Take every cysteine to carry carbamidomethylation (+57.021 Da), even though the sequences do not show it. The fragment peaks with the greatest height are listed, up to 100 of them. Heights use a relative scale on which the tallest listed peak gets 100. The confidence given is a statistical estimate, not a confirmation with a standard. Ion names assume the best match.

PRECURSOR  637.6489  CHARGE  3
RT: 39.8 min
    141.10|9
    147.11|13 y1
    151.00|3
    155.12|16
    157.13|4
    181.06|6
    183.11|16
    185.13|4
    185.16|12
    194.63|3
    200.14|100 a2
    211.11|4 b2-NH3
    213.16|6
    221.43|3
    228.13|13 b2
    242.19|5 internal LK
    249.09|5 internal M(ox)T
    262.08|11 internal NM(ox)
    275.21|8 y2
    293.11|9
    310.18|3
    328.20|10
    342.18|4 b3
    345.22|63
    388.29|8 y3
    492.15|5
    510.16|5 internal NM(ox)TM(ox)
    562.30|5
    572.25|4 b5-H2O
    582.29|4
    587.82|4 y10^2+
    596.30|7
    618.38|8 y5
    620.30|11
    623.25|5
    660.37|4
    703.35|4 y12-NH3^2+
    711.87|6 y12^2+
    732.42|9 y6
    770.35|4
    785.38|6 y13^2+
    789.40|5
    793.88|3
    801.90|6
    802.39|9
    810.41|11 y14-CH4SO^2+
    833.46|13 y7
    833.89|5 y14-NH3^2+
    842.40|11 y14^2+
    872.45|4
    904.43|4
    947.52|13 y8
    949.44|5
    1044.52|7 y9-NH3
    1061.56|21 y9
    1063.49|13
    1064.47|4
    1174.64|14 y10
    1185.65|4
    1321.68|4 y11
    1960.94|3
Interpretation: NINM(ox)TM(ox)INNTNTELKK 99%
Elemental formula: C77H135N23O29S2 | Mass error: +0.6 ppm | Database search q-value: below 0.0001 | Organism: Bacillus atrophaeus | Precursor neutral mass: 1909.925 Da | Order not fixed by the main ion series: N1-I2, T12-E13

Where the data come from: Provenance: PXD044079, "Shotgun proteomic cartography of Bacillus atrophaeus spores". The sample under study is from Bacillus atrophaeus ATCC 9372. Spore proteins briefly migrated on SDS-PAGE, excised as a single band, trypsin digested, and analysed by LC-MS/MS on a Q Exactive HF. Recorded for this sample: strain: ATCC 9372; material: spores; extract: SDS-PAGE single band, trypsin digest. Proteins were digested with trypsin. Source instrument: Q Exactive HF.